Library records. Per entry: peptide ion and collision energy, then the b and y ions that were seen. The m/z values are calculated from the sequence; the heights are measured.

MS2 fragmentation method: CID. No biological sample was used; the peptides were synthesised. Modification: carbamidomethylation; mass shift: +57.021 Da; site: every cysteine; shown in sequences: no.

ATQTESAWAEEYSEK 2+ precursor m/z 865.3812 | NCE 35
- 363.187|0.080 <y3>
- 402.198|0.040 <b4>
- 526.251|0.110 <y4>
- 531.241|0.080 <b5>
- 556.748|0.020 <y9^2>
- 600.264|0.120 <y10^2>
- 618.273|0.070 <b6>
- 655.293|0.200 <y5>
- 689.310|0.170 <b7>
- 715.310|0.010 <y12^2>
- 779.339|0.300 <y13^2>
- 784.336|0.230 <y6>
- 829.863|0.130 <y14^2>
- 855.373|0.660 <y7>
- 875.389|0.050 <b8>
- 946.427|0.120 <b9>
- 1041.452|1.000 <y8>
- 1075.469|0.080 <b10>
- 1112.490|0.450 <y9>
- 1199.521|0.710 <y10>
- 1204.512|0.080 <b11>
- 1328.564|0.190 <y11>
- 1367.575|0.090 <b12>
- 1429.612|0.250 <y12>
- 1454.607|0.020 <b13>
- 1557.670|0.010 <y13>
- 1583.650|0.040 <b14>

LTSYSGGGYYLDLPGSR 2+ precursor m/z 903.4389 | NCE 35
- 319.172|0.030 <y3>
- 416.225|1.000 <y4>
- 465.234|0.030 <b4>
- 529.309|0.380 <y5>
- 542.277|0.090 <y9^2>
- 552.266|0.020 <b5>
- 570.788|0.020 <y10^2>
- 599.299|0.050 <y11^2>
- 609.288|0.030 <b6>
- 627.809|0.030 <y12^2>
- 644.336|0.400 <y6>
- 666.309|0.020 <b7>
- 671.325|0.030 <y13^2>
- 723.331|0.060 <b8>
- 752.857|0.060 <y14^2>
- 757.420|0.340 <y7>
- 796.373|0.240 <y15^2>
- 846.897|0.130 <y16^2>
- 886.394|0.370 <b9>
- 920.484|0.380 <y8>
- 1049.457|0.090 <b10>
- 1083.547|0.140 <y9>
- 1140.568|0.130 <y10>
- 1162.542|0.110 <b11>
- 1197.590|0.100 <y11>
- 1254.611|0.250 <y12>
- 1277.568|0.240 <b12>
- 1341.643|0.200 <y13>
- 1390.652|0.330 <b13>
- 1487.705|0.030 <b14>
- 1504.707|0.020 <y14>
- 1591.739|0.030 <y15>
- 1631.759|0.030 <b16>

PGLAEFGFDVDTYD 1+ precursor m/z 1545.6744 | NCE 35
- 468.245|0.070 <b5>
- 615.314|0.100 <b6>
- 672.335|0.030 <b7>
- 819.404|0.180 <b8>
- 931.368|0.050 <y8>
- 934.430|0.760 <b9>
- 1033.499|0.280 <b10>
- 1078.436|0.150 <y9>
- 1148.526|1.000 <b11>
- 1207.479|0.050 <y10>
- 1249.573|0.110 <b12>
- 1391.600|0.040 <y12>
- 1412.637|0.300 <b13>

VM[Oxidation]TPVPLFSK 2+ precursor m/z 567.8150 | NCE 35
- 234.145|0.040 <y2>
- 247.111|0.400 <b2>
- 348.159|0.400 <b3>
- 381.213|0.080 <y3>
- 518.281|0.120 <y9^2>
- 544.280|0.120 <b5>
- 591.350|0.320 <y5>
- 787.471|0.840 <y7>
- 888.519|1.000 <y8>
- 901.485|0.080 <b8>

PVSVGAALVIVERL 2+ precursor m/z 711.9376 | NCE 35
- 284.160|0.080 <b3>
- 288.203|0.010 <y2>
- 383.229|0.100 <b4>
- 417.246|0.060 <y3>
- 440.250|0.030 <b5>
- 492.316|0.030 <y9^2>
- 511.287|0.140 <b6>
- 516.314|0.260 <y4>
- 570.361|0.020 <y11^2>
- 582.325|0.160 <b7>
- 613.877|0.340 <y12^2>
- 629.398|0.320 <y5>
- 646.390|0.470 <b13^2>
- 663.411|0.100 <y13^2>
- 695.409|0.230 <b8>
- 728.466|0.320 <y6>
- 794.477|0.080 <b9>
- 841.551|0.210 <y7>
- 907.561|0.130 <b10>
- 912.588|0.320 <y8>
- 983.625|0.170 <y9>
- 1006.630|0.030 <b11>
- 1040.646|1.000 <y10>
- 1135.672|0.040 <b12>
- 1139.715|0.090 <y11>
- 1226.747|0.270 <y12>

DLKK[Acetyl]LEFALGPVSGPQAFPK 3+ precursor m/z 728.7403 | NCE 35
- 244.166|0.110 <y2>
- 344.195|0.030 <y6^2>
- 357.213|0.030 <b3>
- 372.706|0.020 <y7^2>
- 385.226|0.020 <b6^2>
- 391.234|0.100 <y3>
- 416.222|0.030 <y8^2>
- 458.761|0.020 <b7^2>
- 462.271|0.050 <y4>
- 494.279|0.050 <b8^2>
- 514.282|1.000 <y10^2>
- 527.319|0.020 <b4>
- 542.793|0.250 <y11^2>
- 550.821|0.200 <b9^2>
- 579.332|0.580 <b10^2>
- 590.330|0.020 <y5>
- 599.335|0.150 <y12^2>
- 627.858|0.040 <b11^2>
- 634.854|0.070 <y13^2>
- 640.403|0.080 <b5>
- 677.392|0.340 <b12^2>
- 687.382|0.250 <y6>
- 708.388|0.100 <y14^2>
- 720.909|0.530 <b13^2>
- 744.404|0.890 <y7>
- 749.419|0.090 <b14^2>
- 769.445|0.080 <b6>
- 772.909|0.070 <y15^2>
- 797.946|0.010 <b15^2>
- 829.451|0.070 <y16^2>
- 831.436|0.330 <y8>
- 861.975|0.040 <b16^2>
- 897.493|0.300 <b17^2>
- 914.504|0.030 <y17^2>
- 916.514|0.080 <b7>
- 930.504|0.030 <y9>
- 971.028|0.930 <b18^2>
- 978.551|0.070 <y18^2>
- 987.551|0.160 <b8>
- 1019.554|0.060 <b19^2>
- 1027.557|0.430 <y10>
- 1035.093|0.010 <y19^2>
- 1084.579|0.200 <y11>
- 1100.635|0.250 <b9>
- 1157.656|0.340 <b10>
- 1197.663|0.040 <y12>
- 1268.700|0.040 <y13>
- 1353.778|0.020 <b12>

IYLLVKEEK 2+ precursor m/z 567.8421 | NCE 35
- 276.155|0.210 <y2>
- 277.155|0.430 <b2>
- 390.239|0.280 <b3>
- 405.198|0.080 <y3>
- 429.768|0.380 <y7^2>
- 503.323|0.090 <b4>
- 511.300|0.340 <y8^2>
- 533.293|0.210 <y4>
- 602.391|0.090 <b5>
- 632.361|0.450 <y5>
- 730.486|0.040 <b6>
- 745.445|0.590 <y6>
- 858.529|1.000 <y7>
- 859.529|0.840 <b7>
- 988.571|0.120 <b8>
- 1021.593|0.090 <y8>

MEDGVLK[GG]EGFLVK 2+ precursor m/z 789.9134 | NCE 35
- 246.181|0.040 <y2>
- 261.090|0.060 <b2>
- 359.265|0.080 <y3>
- 376.117|0.100 <b3>
- 433.139|0.050 <b4>
- 467.771|0.020 <y7^2>
- 506.334|0.100 <y4>
- 524.313|0.100 <y8^2>
- 532.207|0.110 <b5>
- 563.355|0.330 <y5>
- 573.848|0.030 <y9^2>
- 602.358|0.160 <y10^2>
- 645.291|0.120 <b6>
- 659.872|0.410 <y11^2>
- 667.326|0.020 <b11^2>
- 692.398|0.630 <y6>
- 716.861|0.010 <b12^2>
- 724.393|0.090 <y12^2>
- 887.429|0.270 <b7>
- 934.536|0.690 <y7>
- 1016.472|0.150 <b8>
- 1047.620|1.000 <y8>
- 1073.493|0.080 <b9>
- 1146.688|0.070 <y9>
- 1203.710|0.180 <y10>
- 1220.562|0.090 <b10>
- 1318.737|0.110 <y11>
- 1333.646|0.110 <b11>
- 1432.714|0.240 <b12>
- 1447.779|0.010 <y12>

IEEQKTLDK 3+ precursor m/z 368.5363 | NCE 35
- 147.113|0.050 <y1>
- 238.639|0.030 <y4^2>
- 243.134|0.250 <b2>
- 262.140|0.030 <y2>
- 302.687|0.010 <y5^2>
- 314.669|0.010 <b5^2>
- 375.224|0.030 <y3>
- 431.237|0.360 <y7^2>
- 476.271|0.070 <y4>
- 479.248|0.060 <b8^2>
- 495.759|1.000 <y8^2>
- 500.235|0.020 <b4>
- 604.366|0.010 <y5>
- 628.330|0.030 <b5>

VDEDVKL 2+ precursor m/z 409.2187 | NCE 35
- 132.102|0.100 <y1>
- 215.103|0.480 <b2>
- 260.197|0.150 <y2>
- 343.671|0.170 <b6^2>
- 344.145|0.120 <b3>
- 359.265|0.400 <y3>
- 459.172|0.260 <b4>
- 474.292|0.190 <y4>
- 558.241|0.200 <b5>
- 603.335|1.000 <y5>
- 686.336|0.160 <b6>
- 718.362|0.430 <y6>

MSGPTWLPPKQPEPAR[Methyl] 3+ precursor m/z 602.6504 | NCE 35
- 189.135|0.040 <y1>
- 219.080|0.050 <b2>
- 243.637|0.020 <y4^2>
- 260.172|0.020 <y2>
- 276.101|0.020 <b3>
- 292.164|0.080 <y5^2>
- 356.193|0.020 <y6^2>
- 357.224|0.110 <y3>
- 373.154|0.020 <b4>
- 420.240|0.020 <y7^2>
- 468.767|0.080 <y8^2>
- 474.202|0.050 <b5>
- 486.267|0.040 <y4>
- 517.293|1.000 <y9^2>
- 548.286|0.060 <b10^2>
- 573.835|0.500 <y10^2>
- 583.320|0.410 <y5>
- 612.316|0.050 <b11^2>
- 660.281|0.090 <b6>
- 666.875|0.170 <y11^2>
- 711.378|0.040 <y6>
- 717.399|0.060 <y12^2>
- 725.363|0.130 <b13^2>
- 765.925|0.210 <y13^2>
- 773.365|0.240 <b7>
- 794.436|0.820 <y14^2>
- 809.408|0.030 <b15^2>
- 837.952|0.740 <y15^2>
- 839.473|0.150 <y7>
- 870.418|0.020 <b8>
- 1033.579|0.010 <y9>
- 1095.566|0.050 <b10>
- 1223.624|0.010 <b11>

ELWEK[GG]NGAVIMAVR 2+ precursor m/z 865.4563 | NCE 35
- 274.187|0.080 <y2>
- 345.224|0.240 <y3>
- 380.231|0.010 <y7^2>
- 408.742|0.050 <y8^2>
- 429.213|0.040 <b3>
- 465.763|0.010 <y9^2>
- 476.265|0.550 <y4>
- 486.233|0.050 <b7^2>
- 558.256|0.160 <b4>
- 571.285|0.030 <b9^2>
- 586.832|0.210 <y10^2>
- 589.349|0.720 <y5>
- 627.828|0.040 <b10^2>
- 651.353|0.130 <y11^2>
- 688.417|0.410 <y6>
- 693.348|0.070 <b11^2>
- 744.393|1.000 <y12^2>
- 759.455|0.230 <y7>
- 778.401|0.070 <b13^2>
- 800.394|0.390 <b5>
- 816.476|0.500 <y8>
- 914.437|0.130 <b6>
- 930.519|0.760 <y9>
- 971.458|0.060 <b7>
- 1042.495|0.130 <b8>
- 1141.564|0.170 <b9>
- 1172.657|0.350 <y10>
- 1254.648|0.190 <b10>
- 1301.699|0.200 <y11>
- 1385.688|0.080 <b11>
- 1456.725|0.080 <b12>
- 1487.779|0.020 <y12>
- 1555.794|0.200 <b13>
- 1600.863|0.010 <y13>

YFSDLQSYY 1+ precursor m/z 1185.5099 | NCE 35
- 398.171|0.020 <b3>
- 513.198|0.100 <b4>
- 560.235|0.140 <y4>
- 626.282|0.140 <b5>
- 673.319|0.050 <y5>
- 754.341|0.430 <b6>
- 788.346|0.020 <y6>
- 841.373|0.340 <b7>
- 875.378|0.060 <y7>
- 1004.436|1.000 <b8>
- 1022.447|0.070 <y8>